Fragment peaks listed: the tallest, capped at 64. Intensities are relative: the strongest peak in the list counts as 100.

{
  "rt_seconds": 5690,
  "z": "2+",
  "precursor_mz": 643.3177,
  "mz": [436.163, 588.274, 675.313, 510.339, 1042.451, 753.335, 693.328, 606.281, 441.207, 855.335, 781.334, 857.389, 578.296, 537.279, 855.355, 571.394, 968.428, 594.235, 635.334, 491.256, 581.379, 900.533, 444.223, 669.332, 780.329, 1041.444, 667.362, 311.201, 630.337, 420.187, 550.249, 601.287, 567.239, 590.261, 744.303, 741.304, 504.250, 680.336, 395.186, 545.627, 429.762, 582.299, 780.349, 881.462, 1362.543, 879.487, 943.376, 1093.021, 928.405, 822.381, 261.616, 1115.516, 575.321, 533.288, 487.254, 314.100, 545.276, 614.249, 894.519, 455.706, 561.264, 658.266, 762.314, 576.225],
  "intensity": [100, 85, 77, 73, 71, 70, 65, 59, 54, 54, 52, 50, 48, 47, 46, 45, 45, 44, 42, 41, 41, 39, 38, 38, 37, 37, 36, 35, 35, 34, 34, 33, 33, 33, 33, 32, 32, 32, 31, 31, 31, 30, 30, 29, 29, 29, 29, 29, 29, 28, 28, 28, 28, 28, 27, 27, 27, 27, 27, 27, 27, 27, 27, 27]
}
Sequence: SVSQGFC(+71.04)FNIL - weak
Fragment assignments: b5-H2O at 441.207, a6 at 578.296, b6-H2O at 588.274, b6 at 606.281, y5 at 680.336, b7-H2O at 762.314, b7 at 780.329, b9 at 1041.444

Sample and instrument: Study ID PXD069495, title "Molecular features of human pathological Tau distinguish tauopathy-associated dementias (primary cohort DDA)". The material is from Homo sapiens. Sample conditions: material: cerebral cortex; clinical group: Alzheimer disease; extract: sarkosyl-insoluble fraction. The proteins had been digested by trypsin. MS used: timsTOF Pro.